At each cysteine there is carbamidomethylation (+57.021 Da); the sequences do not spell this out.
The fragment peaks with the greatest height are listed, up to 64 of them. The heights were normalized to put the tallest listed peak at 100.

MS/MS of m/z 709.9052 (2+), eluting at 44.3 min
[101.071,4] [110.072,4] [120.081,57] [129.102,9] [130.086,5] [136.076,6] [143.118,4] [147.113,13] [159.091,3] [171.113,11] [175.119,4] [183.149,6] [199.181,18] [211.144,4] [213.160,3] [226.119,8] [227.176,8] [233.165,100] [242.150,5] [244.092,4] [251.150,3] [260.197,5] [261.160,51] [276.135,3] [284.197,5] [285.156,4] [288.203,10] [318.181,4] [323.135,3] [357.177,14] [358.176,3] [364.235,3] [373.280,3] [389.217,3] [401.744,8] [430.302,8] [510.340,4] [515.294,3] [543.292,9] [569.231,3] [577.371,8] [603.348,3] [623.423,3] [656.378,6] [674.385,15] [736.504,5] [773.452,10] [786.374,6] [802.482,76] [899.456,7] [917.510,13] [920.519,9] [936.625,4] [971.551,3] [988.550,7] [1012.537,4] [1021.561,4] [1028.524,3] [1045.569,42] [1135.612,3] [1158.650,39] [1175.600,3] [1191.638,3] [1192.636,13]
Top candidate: FILGADPQFGLIK, probability 99%
Monoisotopic mass: 1417.7969 Da; Mass error: -0.8 ppm; Share of listed intensity explained: 77%; Backbone bonds with an ion: 10 of 12; Organism: Homo sapiens; Observed mass: 1417.796 Da; Order taken from the database: F1-I2, P7-Q8
Peak annotations:
- a2, 233.165
- y7, 802.482
- imm F, 120.081
- b2, 261.160
- y10, 1045.569
- y11, 1158.650
- IL-CO internal, 199.181
- LGAD internal, 357.177
- y8, 917.510
- y1, 147.113
- LG internal, 171.113
- y1-H2O, 129.102
- PQFGL internal, 543.292
- y7++, 401.744
- y5, 577.371
- y4, 430.302
- PQ internal, 226.119
- IL internal, 227.176
- y9, 988.550
- PQFGLI internal, 656.378
- y2, 260.197
- y1-NH3, 130.086
- ILG internal, 284.197
- LGA internal, 242.150
- GAD internal, 244.092
- imm Q, 101.071
- LG-CO internal, 143.118
- FGL internal, 318.181
- y3, 373.280
- QF internal, 276.135
- b10-H2O, 1028.524

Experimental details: The origin of the sample is Homo sapiens. Conditions of this sample: run type: fraction series; strain: MHCC97H; material: cells; health: hepatocellular carcinoma; method: Q Exactive, data-dependent LC-MS/MS; fraction: fraction 18. Ion dissociation was performed by HCD.